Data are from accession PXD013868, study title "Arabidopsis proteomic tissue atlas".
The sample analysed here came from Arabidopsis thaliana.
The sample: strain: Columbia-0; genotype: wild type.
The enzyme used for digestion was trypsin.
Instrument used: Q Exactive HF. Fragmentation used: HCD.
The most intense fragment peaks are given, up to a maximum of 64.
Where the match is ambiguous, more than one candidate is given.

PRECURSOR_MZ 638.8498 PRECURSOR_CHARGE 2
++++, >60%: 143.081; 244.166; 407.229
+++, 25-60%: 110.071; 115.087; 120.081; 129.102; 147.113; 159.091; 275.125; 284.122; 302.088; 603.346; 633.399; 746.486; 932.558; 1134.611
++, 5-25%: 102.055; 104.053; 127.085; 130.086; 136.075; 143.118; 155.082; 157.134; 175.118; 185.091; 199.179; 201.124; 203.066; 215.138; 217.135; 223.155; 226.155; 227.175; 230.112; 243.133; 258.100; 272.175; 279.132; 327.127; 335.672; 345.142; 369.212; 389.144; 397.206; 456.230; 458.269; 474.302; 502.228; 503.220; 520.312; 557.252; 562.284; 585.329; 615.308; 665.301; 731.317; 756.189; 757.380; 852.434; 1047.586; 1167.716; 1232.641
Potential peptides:
  AASDWLLIYPK - almost certain
Calculated monoisotopic mass: 1275.6863 Da
Share of listed intensity explained: 61%
Cleavages seen: 9 of 10
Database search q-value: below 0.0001
Neutral mass: 1275.685 Da
Order not fixed by the main ion series: none
Fragment ions: a2 at 115.087; y1-H2O at 129.102; y1-NH3 at 130.086; Y immonium at 136.075; b2 at 143.081; y1 at 147.113; W immonium at 159.091; internal LL-CO at 199.179; internal SD at 203.066; y2-H2O at 226.155; internal LL at 227.175; b3 at 230.112; y2 at 244.166; b4-H2O at 327.127; b4 at 345.142; internal SDW at 389.144; y3 at 407.229; y7-NH3++ at 458.269; internal SDWL at 502.228; y4 at 520.312; y5 at 633.399; y6 at 746.486; b7 at 757.380; y7 at 932.558; y8 at 1047.586; y9 at 1134.611